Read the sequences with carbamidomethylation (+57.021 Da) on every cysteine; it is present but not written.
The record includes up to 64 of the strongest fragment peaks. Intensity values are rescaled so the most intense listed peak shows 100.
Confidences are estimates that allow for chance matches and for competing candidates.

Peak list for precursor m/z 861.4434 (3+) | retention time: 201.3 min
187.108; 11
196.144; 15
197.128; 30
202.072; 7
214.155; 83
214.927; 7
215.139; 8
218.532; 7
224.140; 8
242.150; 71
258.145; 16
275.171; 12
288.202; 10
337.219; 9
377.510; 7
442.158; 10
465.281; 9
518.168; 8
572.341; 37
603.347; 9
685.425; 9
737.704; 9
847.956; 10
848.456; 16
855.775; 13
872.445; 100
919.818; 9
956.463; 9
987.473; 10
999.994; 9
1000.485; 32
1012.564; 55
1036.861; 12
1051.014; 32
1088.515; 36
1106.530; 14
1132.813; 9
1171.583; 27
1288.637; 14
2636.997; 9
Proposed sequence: QIIQTSGCPDNDLKPTELPSIQK, 90%
PTMs: only the fixed ones
Molecular formula: C110H184N30O39S
Calculated mass: 2581.3058 Da
Error: +1.0 ppm
Explained intensity: 45%
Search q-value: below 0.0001
Neutral mass: 2581.308 Da
Stretches of unproven order: Q1-I2, I3-T5, S6-C8, P9-K14, P15-E17, P19-I21, Q22-K23
Assigned peaks: a2 214.155; b2-H2O 224.140; b2 242.150; y2-NH3 258.145; y2 275.171; b3-H2O 337.219; internal PDND 442.158; b4-H2O 465.281; y5 572.341; y6 685.425; y15++ 847.956; y15++ isotope 848.456; parent-NH3+++ 855.775; y18++ 999.994; y9 1012.564

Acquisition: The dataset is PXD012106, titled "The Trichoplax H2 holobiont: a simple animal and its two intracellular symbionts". The material is from Trichoplax sp. H2. Recorded for this sample: material: whole animals. The digestion used trypsin. MS/MS on Q Exactive, fragmentation by HCD.